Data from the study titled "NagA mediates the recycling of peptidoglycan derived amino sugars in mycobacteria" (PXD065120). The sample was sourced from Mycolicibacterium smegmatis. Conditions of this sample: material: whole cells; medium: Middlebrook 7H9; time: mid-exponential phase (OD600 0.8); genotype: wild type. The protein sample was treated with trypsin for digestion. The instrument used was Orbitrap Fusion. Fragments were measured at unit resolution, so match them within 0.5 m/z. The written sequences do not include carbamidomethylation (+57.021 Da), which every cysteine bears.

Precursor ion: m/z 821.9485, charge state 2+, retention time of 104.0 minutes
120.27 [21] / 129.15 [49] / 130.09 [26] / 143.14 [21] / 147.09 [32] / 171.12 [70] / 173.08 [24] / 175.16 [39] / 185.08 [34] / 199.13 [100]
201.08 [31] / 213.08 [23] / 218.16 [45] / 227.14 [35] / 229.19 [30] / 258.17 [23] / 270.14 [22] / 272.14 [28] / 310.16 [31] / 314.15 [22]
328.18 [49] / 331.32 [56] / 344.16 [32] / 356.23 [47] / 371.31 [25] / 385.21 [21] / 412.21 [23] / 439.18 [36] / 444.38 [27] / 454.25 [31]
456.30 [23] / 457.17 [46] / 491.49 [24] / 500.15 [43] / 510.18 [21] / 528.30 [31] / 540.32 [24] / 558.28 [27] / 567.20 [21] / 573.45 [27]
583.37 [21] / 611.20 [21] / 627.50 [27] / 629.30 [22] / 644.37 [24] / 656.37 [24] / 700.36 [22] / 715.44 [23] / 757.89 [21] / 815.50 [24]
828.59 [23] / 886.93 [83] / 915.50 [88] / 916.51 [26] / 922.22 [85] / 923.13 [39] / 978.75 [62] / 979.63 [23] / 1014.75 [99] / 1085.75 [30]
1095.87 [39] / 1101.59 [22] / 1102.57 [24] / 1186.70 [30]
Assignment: TPEETAVSIAAEIIAK - high, 99%
Modifications: none
Chemical formula: C72H123N17O26
Calculated mass: 1641.8825 Da
Explained intensity: 48%
Bonds covered: 14 of 15
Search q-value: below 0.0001
Order not shown by the fragments: T1-P2
Peak labels: 129.15 y(1)-H2O+, 147.09 y(1)+, 171.12 a(2)+, 199.13 b(2)+, 218.16 y(2)+, 310.16 b(3)-H2O+, 314.15 y(3)-NH3+, 328.18 b(3)+, 331.32 y(3)+, 439.18 b(4)-H2O+, 444.38 y(4)+, 457.17 b(4)+, 540.32 b(5)-H2O+, 558.28 b(5)+, 573.45 y(5)+, 611.20 b(6)-H2O+, 629.30 b(6)+, 644.37 y(6)+, 700.36 a(7)+, 715.44 y(7)+, 815.50 b(8)+, 828.59 y(8)+, 915.50 y(9)+, 916.51 y(9)+ M+1, 1014.75 y(10)+, 1085.75 y(11)+, 1186.70 y(12)+